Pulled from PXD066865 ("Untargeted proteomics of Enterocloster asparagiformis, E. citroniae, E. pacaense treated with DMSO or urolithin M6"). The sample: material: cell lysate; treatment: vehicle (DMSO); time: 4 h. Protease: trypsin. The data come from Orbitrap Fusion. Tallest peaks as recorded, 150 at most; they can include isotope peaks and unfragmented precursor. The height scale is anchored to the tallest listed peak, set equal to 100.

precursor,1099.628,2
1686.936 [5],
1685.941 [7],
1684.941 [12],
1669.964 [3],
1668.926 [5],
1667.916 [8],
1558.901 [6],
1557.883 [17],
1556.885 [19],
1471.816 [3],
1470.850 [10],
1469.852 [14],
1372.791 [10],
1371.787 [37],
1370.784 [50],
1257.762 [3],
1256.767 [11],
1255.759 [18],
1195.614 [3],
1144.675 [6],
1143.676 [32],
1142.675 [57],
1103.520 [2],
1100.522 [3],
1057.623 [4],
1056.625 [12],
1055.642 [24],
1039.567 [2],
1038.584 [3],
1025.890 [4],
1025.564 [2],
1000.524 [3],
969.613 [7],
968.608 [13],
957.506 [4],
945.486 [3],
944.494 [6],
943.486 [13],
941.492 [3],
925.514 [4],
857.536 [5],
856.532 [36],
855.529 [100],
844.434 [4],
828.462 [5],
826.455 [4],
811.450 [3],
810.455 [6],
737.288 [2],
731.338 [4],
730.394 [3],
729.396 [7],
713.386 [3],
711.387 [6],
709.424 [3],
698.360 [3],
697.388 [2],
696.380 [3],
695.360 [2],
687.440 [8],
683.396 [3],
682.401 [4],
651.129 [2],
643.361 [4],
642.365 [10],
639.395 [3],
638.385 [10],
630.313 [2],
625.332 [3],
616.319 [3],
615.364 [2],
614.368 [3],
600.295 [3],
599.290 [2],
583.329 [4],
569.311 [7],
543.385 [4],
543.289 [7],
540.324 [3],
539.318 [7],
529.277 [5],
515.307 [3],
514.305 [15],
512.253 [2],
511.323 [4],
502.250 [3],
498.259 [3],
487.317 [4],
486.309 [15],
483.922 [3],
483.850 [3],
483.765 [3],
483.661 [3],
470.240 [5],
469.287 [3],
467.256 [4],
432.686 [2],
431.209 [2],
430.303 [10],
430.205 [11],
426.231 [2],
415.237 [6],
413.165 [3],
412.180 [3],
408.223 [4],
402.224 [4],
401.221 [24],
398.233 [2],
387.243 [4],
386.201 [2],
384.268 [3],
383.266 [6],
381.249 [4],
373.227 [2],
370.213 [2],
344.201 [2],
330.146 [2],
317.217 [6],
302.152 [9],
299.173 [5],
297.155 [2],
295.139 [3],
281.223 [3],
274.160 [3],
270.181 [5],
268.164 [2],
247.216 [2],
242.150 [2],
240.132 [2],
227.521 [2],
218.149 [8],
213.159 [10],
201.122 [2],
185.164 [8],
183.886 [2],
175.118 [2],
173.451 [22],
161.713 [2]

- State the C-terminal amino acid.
  K (lysine).

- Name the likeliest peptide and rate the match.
  VLMGIQSVDISSLPAGSILVAK (prob. 99%)

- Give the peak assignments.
  185.16 -> a2; 201.12 -> y2-NH3; 213.16 -> b2; 218.15 -> y2; 242.15 -> IQ internal; 299.17 -> GIQ internal; 302.15 -> LMG internal; 317.22 -> y3; 344.20 -> b3; 373.23 -> a4; 386.20 -> GIQS internal; 401.22 -> b4; 402.22 -> b4 isotope; 415.24 -> LMGI internal; 426.23 -> PAGSI internal; 430.30 -> y4; 486.31 -> a5; 487.32 -> a5 isotope; 514.31 -> b5; 515.31 -> b5 isotope; 539.32 -> PAGSIL internal; 540.32 -> PAGSIL internal isotope; 543.39 -> y5; 614.37 -> a6; 625.33 -> b6-NH3; 642.37 -> b6; 687.44 -> y7; 711.39 -> b7-H2O; 729.40 -> b7; 730.39 -> b7 isotope; 810.46 -> b8-H2O; 828.46 -> b8; 855.53 -> y9; 856.53 -> y9 isotope; 857.54 -> y9 2nd isotope; 943.49 -> b9; 944.49 -> b9 isotope; 968.61 -> y10; 969.61 -> y10 isotope; 1055.64 -> y11; 1142.68 -> y12; 1143.68 -> y12 isotope; 1144.68 -> y12 2nd isotope; 1255.76 -> y13; 1256.77 -> y13 isotope; 1257.76 -> y13 2nd isotope; 1370.78 -> y14; 1371.79 -> y14 isotope; 1372.79 -> y14 2nd isotope; 1469.85 -> y15; 1470.85 -> y15 isotope; 1556.89 -> y16; 1557.88 -> y16 isotope; 1667.92 -> y17-NH3; 1668.93 -> y17-NH3 isotope; 1684.94 -> y17; 1685.94 -> y17 isotope; 1686.94 -> y17 2nd isotope

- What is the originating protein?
  Phosphoenolpyruvate-protein phosphotransferase (ptsP, A0ABV1DEZ5, Enterocloster hominis), residues 138 to 159.